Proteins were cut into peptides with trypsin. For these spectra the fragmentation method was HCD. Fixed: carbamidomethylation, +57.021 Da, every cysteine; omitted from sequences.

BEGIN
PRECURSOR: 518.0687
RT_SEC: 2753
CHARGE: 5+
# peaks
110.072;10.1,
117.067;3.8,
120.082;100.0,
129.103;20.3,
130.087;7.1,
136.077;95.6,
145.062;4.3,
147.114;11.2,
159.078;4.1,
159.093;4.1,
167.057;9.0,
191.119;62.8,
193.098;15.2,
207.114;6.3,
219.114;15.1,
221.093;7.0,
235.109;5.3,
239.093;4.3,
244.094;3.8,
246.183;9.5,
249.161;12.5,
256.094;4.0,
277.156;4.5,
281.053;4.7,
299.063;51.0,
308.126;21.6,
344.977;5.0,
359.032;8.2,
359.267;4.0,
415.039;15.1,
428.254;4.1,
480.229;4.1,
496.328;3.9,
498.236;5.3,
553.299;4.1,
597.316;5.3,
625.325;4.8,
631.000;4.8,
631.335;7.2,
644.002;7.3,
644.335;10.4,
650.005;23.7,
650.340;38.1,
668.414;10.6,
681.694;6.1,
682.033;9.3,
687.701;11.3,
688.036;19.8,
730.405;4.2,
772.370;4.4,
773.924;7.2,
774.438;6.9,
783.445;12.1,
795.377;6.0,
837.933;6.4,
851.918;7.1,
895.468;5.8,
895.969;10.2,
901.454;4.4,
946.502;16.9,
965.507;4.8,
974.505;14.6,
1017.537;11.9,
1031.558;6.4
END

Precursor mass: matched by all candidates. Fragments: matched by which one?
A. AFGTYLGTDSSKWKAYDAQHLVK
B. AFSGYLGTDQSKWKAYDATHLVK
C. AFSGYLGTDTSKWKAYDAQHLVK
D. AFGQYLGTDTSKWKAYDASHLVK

B; AFSGYLGTDQSKWKAYDATHLVK. Match counts for b and y ions: 5 for A, 17 for B, 11 for C and 5 for D.

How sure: 99%
Explained peaks: 110.07 [immonium H] | 117.07 [int. SG-CO] | 120.08 [immonium F] | 129.10 [y1-H2O] | 130.09 [y1-NH3] | 136.08 [immonium Y] | 145.06 [int. SG] | 147.11 [y1] | 159.08 [int. GT] | 159.09 [immonium W] | 191.12 [a2] | 193.10 [int. GY-CO] | 207.11 [int. FS-CO] | 219.11 [b2] | 221.09 [int. GY] | 235.11 [int. FS] | 244.09 [int. DQ] | 246.18 [y2] | 249.16 [int. YL-CO] | 277.16 [int. YL] | 308.13 [int. SGY] | 359.27 [y3] | 496.33 [y4] | 597.32 [y15+++] | 631.00 [y16+++] | 631.34 [y16+++ iso1] | 650.01 [y17+++] | 650.34 [y17+++ iso1] | 668.41 [y6] | 687.70 [y18+++] | 688.04 [y18+++ iso1] | 730.41 [y12++] | 773.92 [y13++] | 783.45 [y7] | 895.47 [y15++] | 895.97 [y15++ iso1] | 946.50 [y8] | 965.51 [y17-H2O++] | 974.51 [y17++] | 1017.54 [y9]